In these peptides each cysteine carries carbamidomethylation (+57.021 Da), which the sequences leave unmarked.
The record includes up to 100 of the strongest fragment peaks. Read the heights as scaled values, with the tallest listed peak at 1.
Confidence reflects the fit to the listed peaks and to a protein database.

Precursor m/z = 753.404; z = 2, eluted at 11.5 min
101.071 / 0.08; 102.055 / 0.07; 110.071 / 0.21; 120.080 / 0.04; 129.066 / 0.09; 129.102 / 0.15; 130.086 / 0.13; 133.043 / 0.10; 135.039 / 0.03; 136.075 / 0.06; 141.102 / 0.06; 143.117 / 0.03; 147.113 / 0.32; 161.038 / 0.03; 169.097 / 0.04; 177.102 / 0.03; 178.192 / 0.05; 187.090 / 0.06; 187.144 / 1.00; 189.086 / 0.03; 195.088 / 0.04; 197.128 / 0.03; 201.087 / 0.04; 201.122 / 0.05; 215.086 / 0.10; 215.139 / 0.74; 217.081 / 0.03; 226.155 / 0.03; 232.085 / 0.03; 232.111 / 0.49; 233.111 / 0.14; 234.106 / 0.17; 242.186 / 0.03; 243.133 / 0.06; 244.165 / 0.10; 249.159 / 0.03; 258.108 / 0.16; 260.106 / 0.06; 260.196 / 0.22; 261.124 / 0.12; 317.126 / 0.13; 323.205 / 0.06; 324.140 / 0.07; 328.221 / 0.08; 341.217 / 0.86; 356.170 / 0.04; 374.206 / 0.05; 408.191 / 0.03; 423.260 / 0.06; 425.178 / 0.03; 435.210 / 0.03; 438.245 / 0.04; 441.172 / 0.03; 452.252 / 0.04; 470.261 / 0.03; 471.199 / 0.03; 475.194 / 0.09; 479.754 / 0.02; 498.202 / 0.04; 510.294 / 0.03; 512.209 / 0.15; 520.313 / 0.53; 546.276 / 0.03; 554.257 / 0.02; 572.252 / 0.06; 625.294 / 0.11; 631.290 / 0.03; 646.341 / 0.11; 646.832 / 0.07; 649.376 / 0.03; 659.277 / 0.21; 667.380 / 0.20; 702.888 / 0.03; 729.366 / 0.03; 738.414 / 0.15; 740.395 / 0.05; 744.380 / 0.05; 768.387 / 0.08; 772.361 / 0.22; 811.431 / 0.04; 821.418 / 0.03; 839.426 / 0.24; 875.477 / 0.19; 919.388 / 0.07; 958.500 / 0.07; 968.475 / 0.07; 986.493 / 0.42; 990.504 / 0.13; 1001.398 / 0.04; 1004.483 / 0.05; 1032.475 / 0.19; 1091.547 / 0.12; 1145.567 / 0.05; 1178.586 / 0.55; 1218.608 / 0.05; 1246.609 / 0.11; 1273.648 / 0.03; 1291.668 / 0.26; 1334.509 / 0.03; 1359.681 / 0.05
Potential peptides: {"TLLSTDHAFPYIK": "99%"}
Modifications: none | Chemical formula: C71H108N16O20 | Calculated mass: 1504.7926 Da | Share of listed intensity explained: 59% | Measured neutral mass: 1504.793 Da
Interpreted peaks:
147.113 → y1
260.196 → y2
423.260 → y3
520.313 → y4
667.380 → y5
738.414 → y6
875.477 → y7
438.245 → y7++
990.504 → y8
1091.547 → y9
546.276 → y9++
1178.586 → y10
1291.668 → y11
646.341 → y11++
702.888 → y12++
215.139 → b2
328.221 → b3
768.387 → b7
839.426 → b8
986.493 → b9
1246.609 → b11
1359.681 → b12
129.102 → y1-H2O
130.086 → y1-NH3
242.186 → y2-H2O
1273.648 → y11-H2O
197.128 → b2-H2O
821.418 → b8-H2O
968.475 → b9-H2O
187.144 → a2
740.395 → a7
811.431 → a8
958.500 → a9
1218.608 → a11
189.086 → int ST
201.122 → int LS
217.081 → int TD
261.124 → int PY
356.170 → int HAF
374.206 → int PYI
408.191 → int FPY
425.178 → int TDHA
441.172 → int STDH
471.199 → int DHAF
110.071 → H immonium
120.080 → F immonium
136.075 → Y immonium

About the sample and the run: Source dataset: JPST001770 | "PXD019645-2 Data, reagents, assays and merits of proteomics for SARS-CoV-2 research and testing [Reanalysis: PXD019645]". The proteins had been digested by trypsin. Acquisition instrument: Orbitrap Fusion Lumos.